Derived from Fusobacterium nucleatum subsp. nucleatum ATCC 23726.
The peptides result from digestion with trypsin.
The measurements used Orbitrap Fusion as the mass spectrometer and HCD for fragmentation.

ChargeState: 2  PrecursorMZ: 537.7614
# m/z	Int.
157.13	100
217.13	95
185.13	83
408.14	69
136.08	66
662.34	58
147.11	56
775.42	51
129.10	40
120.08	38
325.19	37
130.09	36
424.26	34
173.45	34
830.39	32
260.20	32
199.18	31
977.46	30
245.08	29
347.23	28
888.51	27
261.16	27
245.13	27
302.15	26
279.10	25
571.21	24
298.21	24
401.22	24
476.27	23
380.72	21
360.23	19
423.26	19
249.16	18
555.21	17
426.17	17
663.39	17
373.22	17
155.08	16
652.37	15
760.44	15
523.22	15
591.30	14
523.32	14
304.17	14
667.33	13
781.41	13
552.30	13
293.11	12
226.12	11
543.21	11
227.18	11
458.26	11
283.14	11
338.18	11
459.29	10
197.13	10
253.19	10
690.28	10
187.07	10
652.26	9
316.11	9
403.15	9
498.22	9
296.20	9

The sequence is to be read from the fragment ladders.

The precursor ion at m/z 537.7614 carries charge 2+, so its neutral mass is 1073.508 Da.

For the y series, read from the C-terminus and start from water plus a proton (19.018):
y1 147.11: +128.09 = K
y2 260.20: +113.09 = L/I
y3 423.26: +163.06 = Y
y4 552.30: +129.04 = E
y5 667.33: +115.03 = D
y6 830.39: +163.06 = Y
y7 977.46: +147.07 = F
MH+ minus the last y ion: 97.06 = P

The b series goes from the N-terminus, and its starting value is a proton (1.007):
b2 245.13: +244.12 = possibly F + P, or L/I + M (order not shown)
b4 523.22: +278.09 = possibly D + Y, or F + M, or M + M(+15.99) (order not shown)
b5 652.26: +129.04 = E
Beyond the last b ion, up to the whole peptide (MH+, less water): 404.24 = a gap, not read here

The peptide that matches is PFYDEYIK, with a calculated mass of 1073.507 Da. Note that the steps do not separate L from I.

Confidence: 99%
Assignments: 120.08 F immonium, 129.10 y1-H2O, 130.09 y1-NH3, 136.08 Y immonium, 147.11 y1, 217.13 a2, 245.13 b2, 260.20 y2, 408.14 int(YDE), 423.26 y3, 426.17 int(FYD), 523.22 b4, 552.30 y4, 555.21 int(FYDE), 571.21 int(YDEY), 652.26 b5, 667.33 y5, 830.39 y6, 977.46 y7